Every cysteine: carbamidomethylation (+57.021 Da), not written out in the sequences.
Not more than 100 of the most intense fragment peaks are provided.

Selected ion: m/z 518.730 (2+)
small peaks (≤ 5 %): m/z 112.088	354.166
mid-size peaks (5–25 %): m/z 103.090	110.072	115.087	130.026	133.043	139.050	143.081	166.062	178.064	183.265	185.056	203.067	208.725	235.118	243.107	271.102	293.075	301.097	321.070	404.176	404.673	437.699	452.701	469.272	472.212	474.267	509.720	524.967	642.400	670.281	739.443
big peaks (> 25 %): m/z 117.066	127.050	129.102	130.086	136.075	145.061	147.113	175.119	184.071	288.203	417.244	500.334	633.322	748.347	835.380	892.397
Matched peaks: 748.347: y6; 633.322: y5; 892.397: y8; 145.061: b2; 175.119: y1; 117.066: a2; 288.203: y2; 835.380: y7; 184.071: b3-H2O; 127.050: b2-H2O; 417.244: y3; 437.699: y8-H2O(2+); 509.720: parent-H2O(2+); 203.067: internal SD; 271.102: b4-H2O; 185.056: internal SD-H2O; 112.088: imm R-NH3
Putative IDs: {"GSGSDDTELR": 0.99}
Modified residues: none | Chemical formula: C39H65N13O20 | Bonds covered: 7 of 9 | Source protein: Protein CASP (CUX1, Q13948) | Organism: Homo sapiens

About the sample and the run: Taxonomy: Homo sapiens. Biopsies homogenised in RIPA with inhibitors; pools of five per outcome separated by SDS-PAGE, lanes cut into horizontal slices, in-gel reduction, alkylation and trypsin digestion; nano-UHPLC-MS/MS on Q Exactive HF, label-free. Conditions of this sample: run type: fraction series; material: kidney cortex biopsy, pooled; fraction: gel slice 10. Proteolysis was carried out with trypsin. Instrument | Q Exactive HF.